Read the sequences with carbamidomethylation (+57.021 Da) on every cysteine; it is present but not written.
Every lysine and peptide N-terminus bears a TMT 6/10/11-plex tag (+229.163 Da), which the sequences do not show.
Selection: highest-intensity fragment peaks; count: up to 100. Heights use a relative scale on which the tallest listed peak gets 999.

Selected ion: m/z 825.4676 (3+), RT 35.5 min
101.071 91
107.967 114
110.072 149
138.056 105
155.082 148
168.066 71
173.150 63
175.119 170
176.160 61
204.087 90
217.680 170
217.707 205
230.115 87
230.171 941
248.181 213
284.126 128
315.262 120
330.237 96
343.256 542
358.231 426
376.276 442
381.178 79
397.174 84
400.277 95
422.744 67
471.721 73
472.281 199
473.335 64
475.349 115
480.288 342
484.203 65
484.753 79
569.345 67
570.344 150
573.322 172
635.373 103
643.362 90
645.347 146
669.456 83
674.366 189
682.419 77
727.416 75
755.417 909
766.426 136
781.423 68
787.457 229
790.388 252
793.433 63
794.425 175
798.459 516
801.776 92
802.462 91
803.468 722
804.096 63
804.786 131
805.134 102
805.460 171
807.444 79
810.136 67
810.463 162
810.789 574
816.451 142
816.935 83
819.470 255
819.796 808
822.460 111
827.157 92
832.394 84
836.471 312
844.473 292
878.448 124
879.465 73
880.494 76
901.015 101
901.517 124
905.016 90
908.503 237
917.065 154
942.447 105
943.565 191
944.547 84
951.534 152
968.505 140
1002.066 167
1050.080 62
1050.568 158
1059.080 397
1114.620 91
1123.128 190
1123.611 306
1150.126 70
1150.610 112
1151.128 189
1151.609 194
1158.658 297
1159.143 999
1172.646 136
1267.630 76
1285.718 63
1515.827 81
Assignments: 376.276 y1; 475.349 y2; 635.373 y3; 803.468 y5; 480.288 y6²⁺; 766.426 y11²⁺; 901.015 y14²⁺; 951.534 y15²⁺; 1002.066 y16²⁺; 1059.080 y17²⁺; 358.231 b1; 472.281 b2; 573.322 b3; 674.366 b4; 787.457 b5; 844.473 b6; 1172.646 b9; 1285.718 b10; 1515.827 b12; 836.471 b13²⁺; 1050.080 b17²⁺; 643.362 y9-NH3²⁺; 807.444 y12-NH3²⁺; 1050.568 y17-NH3²⁺; 330.237 a1; 819.470 prec-H2O³⁺; 819.796 prec-NH3³⁺; 101.071 Imm-Q; 230.171 whole tag; 901.517 y14²⁺ isotope
Peptide call: QNTTLGVTQLTERPACVK, 0.99
Calculated mass: 2473.3728 Da
Share of listed intensity explained: 40%
Bonds covered: 14 of 17
Observed mass: 2473.381 Da
Order not shown by the fragments: T8-Q9, T11-E12, P14-A15

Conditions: Species sampled: Rattus norvegicus. Conditions of this sample: material: adenohypophysis; multiplexed conditions: negative control and GnRH (gonadorelin) treated. The protease used was trypsin. Acquired on Q Exactive HF with HCD.